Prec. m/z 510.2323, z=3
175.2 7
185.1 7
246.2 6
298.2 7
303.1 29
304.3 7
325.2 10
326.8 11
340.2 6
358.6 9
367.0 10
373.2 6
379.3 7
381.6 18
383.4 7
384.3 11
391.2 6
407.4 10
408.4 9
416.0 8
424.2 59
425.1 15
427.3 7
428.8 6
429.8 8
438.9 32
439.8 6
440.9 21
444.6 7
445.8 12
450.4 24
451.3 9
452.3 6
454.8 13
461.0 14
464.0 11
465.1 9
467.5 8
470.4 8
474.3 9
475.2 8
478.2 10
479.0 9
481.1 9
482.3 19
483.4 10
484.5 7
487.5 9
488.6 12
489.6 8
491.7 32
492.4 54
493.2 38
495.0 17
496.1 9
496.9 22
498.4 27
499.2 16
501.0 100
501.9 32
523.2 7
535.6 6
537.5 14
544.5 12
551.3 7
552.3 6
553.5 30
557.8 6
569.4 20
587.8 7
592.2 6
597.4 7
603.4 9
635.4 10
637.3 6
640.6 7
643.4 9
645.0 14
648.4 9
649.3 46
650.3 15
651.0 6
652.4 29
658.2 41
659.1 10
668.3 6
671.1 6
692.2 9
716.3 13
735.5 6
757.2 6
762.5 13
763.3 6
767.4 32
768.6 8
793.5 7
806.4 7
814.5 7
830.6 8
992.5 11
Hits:
1) KDM(ox)EELDDLYNK 0.99
PTMs: oxidation on M3
Formula: C64H101N15O26S
Protein: Chromosome partition protein Smc (smc, A0AB74R098)
Protein positions: 773-784
Protein's organism: Clostridioides difficile
Observed mass: 1527.675 Da
Order taken from the database: K1-D2, Y10-K12
Ion assignments: b5++ (325.2), y5++ (326.8), b6++ (381.6), y6++ (384.3), b3 (391.2), y3 (424.2), y3 M+1 (425.1), y7++ (440.9), y4 (537.5), b9-H2O++ (544.5), b9++ (553.5), y10++ (643.4), b5 (649.3), b5 M+1 (650.3), y5 (652.4), b6 (762.5), y6 (767.4), y6 M+1 (768.6), b8 (992.5)

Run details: This sample is of Clostridioides difficile 050-P50-2011 origin. The sample: material: cells (cytoplasmic proteome); genotype: wild type; treatment: high iron; dose: 15 µM iron; time: exponential growth phase; medium: Clostridium difficile minimal medium (CDMM). Digestion enzyme: trypsin. The instrument was LTQ Orbitrap Elite, and the fragmentation method was CID. Fragment masses are of low resolution, good to about 0.5 m/z.